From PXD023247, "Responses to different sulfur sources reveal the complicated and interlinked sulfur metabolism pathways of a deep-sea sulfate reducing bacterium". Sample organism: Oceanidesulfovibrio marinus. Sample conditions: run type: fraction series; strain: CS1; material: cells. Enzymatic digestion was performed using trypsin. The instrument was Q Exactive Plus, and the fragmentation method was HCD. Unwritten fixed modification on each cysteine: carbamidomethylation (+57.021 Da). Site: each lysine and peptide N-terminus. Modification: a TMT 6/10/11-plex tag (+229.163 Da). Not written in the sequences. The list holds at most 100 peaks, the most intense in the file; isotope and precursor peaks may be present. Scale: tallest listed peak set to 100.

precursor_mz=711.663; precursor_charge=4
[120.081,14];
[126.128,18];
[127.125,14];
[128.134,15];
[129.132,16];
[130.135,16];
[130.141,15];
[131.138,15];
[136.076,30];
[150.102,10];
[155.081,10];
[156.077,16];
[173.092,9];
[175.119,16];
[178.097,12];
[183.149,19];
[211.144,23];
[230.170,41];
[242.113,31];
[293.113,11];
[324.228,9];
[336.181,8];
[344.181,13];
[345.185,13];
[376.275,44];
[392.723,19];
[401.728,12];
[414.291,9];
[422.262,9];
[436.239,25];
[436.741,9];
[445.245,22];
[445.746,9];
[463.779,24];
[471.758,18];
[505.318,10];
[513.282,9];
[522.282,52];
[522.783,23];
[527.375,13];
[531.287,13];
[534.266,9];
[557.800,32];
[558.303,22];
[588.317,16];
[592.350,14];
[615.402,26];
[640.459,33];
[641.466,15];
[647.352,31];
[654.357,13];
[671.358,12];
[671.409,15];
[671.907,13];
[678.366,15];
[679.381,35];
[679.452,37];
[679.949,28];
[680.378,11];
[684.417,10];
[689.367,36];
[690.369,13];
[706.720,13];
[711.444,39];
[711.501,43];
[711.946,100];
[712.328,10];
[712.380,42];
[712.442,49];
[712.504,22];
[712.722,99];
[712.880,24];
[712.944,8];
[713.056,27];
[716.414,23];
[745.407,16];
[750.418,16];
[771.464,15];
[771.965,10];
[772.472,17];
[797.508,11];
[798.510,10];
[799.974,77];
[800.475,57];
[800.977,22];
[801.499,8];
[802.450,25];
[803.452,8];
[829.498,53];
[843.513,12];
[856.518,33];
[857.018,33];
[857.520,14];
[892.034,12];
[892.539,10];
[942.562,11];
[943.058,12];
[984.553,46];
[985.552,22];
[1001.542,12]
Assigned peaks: 799.974 -> y13(2+); 800.475 -> y13(2+) M+1; 984.553 -> y9; 230.170 -> cleaved tag; 689.367 -> b5; 856.518 -> y14(2+); 857.018 -> y14(2+) M+1; 242.113 -> int PGS; 615.402 -> int GSLK; 802.450 -> b6; 800.977 -> y13(2+) M+2; 985.552 -> y9 M+1; 126.128 -> tag reporter; 772.472 -> y12(2+) M+2; 588.317 -> b4; 130.135 -> tag reporter; 129.132 -> tag reporter; 175.119 -> y1; 131.138 -> tag reporter; 130.141 -> tag reporter; 671.409 -> y10(2+); 771.464 -> y12(2+); 128.134 -> tag reporter; 127.125 -> tag reporter; 857.520 -> y14(2+) M+2; 531.287 -> y4; 671.907 -> y10(2+) M+1; 344.181 -> int ETL; 690.369 -> b5 M+1; 671.358 -> b5-H2O; 943.058 -> y16(2+) M+1; 892.034 -> y15(2+); 942.562 -> y16(2+); 771.965 -> y12(2+) M+1; 892.539 -> y15(2+) M+1; 513.282 -> y4-H2O; 803.452 -> b6 M+1
Leading candidate: ASAETLSATALGSLKPGSIVNLER
Posterior probability: 0.99
PTMs: only the fixed ones
Molecular formula: C118[13C]8H217N31[15N]2O40
Monoisotopic mass: 2842.6170 Da
Explained intensity: 36%
Cleavages seen: 12 of 23
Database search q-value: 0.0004
Peptide ends: one end was not made by the enzyme